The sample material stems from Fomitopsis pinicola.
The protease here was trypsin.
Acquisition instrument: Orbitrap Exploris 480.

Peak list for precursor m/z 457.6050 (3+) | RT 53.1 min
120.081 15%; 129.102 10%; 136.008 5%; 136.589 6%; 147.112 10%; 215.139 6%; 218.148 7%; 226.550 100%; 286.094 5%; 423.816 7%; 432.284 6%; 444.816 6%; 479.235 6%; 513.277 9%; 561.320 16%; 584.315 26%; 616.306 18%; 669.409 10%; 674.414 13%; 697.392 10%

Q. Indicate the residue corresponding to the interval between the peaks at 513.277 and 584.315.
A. The gap amounts to 71.038; the matching residue is alanine (A) at residue mass 71.037.

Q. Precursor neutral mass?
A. By the relation M = (m/z − 1.00728) × 3, M is 1369.793 Da.

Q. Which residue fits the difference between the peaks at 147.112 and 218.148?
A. For a gap of 71.036, the match is alanine (A), with residue mass 71.037.

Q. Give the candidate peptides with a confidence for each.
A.
1. LRGDAALLELTAK [0.99]

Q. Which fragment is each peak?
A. y1 at 147.112 | y2 at 218.148 | y4 at 432.284 | y5 at 561.320 | y6 at 674.414 | b5 at 513.277 | b6 at 584.315 | b7 at 697.392 | y1-18 at 129.102